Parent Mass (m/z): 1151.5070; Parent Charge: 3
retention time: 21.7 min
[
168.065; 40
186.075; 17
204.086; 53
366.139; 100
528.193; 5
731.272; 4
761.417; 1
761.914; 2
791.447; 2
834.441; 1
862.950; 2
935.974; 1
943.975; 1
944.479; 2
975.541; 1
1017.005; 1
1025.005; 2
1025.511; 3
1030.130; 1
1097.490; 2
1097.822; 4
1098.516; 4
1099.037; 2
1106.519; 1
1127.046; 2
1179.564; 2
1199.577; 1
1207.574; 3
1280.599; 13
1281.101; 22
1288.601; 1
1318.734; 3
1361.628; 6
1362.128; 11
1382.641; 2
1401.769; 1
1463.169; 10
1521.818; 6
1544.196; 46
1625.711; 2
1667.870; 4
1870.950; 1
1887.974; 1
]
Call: not identified

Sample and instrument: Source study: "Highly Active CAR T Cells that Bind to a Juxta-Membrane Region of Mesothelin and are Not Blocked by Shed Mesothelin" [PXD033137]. Sample: Homo sapiens. The study maps the protease cleavage sites that release shed mesothelin (MSLN) from cells, to support an antibody and CAR T cells that bind the juxta-membrane region. Shed MSLN was immunoaffinity-purified from patient ascites, fractionated and trypsin-digested to identify its C-terminal ends by LC-MS. Shed MSLN isolated from ascites on an SS1P immunotoxin anti-MSLN affinity column (NHS-Sepharose), eluted at pH 3.0, fractionated, trypsin digested; LC-MS/MS on Orbitrap Fusion. The sample: material: ascites; extract: anti-MSLN affinity-purified shed MSLN, trypsin digest; fraction: fraction 4. Digestion of the proteins employed trypsin. Spectra were acquired on Orbitrap Fusion.